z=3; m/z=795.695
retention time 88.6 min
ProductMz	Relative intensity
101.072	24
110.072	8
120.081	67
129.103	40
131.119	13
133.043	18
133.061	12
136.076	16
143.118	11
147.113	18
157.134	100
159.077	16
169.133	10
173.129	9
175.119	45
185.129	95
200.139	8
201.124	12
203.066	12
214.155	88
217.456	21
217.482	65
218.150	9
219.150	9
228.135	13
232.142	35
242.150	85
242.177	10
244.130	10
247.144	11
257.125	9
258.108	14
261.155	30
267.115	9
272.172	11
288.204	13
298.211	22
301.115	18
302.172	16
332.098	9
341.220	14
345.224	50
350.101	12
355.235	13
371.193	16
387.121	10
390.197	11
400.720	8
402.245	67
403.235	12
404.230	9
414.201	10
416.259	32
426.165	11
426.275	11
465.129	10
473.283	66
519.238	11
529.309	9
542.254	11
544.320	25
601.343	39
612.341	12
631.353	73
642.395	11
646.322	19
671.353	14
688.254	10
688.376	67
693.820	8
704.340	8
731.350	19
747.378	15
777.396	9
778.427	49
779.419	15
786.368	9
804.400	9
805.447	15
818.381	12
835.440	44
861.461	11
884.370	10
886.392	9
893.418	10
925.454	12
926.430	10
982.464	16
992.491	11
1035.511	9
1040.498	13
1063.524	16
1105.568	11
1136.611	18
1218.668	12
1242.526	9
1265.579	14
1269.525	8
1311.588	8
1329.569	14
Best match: AILQE[+57.0215]NGC[+57.0215]LSDSDM[+15.9949]FSQAGLR
P(correct): 0.40
Next best: [+57.0215]-AILQENGC[+57.0215]LSDSDM[+15.9949]FSQAGLR (0.25)
Observed mass: 2384.063 Da
Annotation (best match): 101.072 Q immonium | 120.081 F immonium | 133.043 C(cam) immonium | 157.134 a2 | 175.119 y1 | 185.129 b2 | 242.150 int AGL | 257.125 int QAG | 288.204 y2 | 298.211 b3 | 345.224 y3 | 350.101 int SDM[+15.9949] | 355.235 int ILQ | 416.259 y4 | 426.275 b4 | 465.129 int DSDM[+15.9949] | 542.254 int LQE[+57.0215]N | 544.320 y5 | 612.341 b5 | 631.353 y6 | 778.427 y7 | 861.461 y8-CH4SO | 925.454 y8 | 1040.498 y9 | 1242.526 y11 | 1265.579 y12-CH4SO | 1311.588 y12-H2O | 1329.569 y12

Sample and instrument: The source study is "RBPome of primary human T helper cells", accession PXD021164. The material is from Homo sapiens. For digestion, trypsin was used. Instrument: Q Exactive HF; fragmentation: HCD.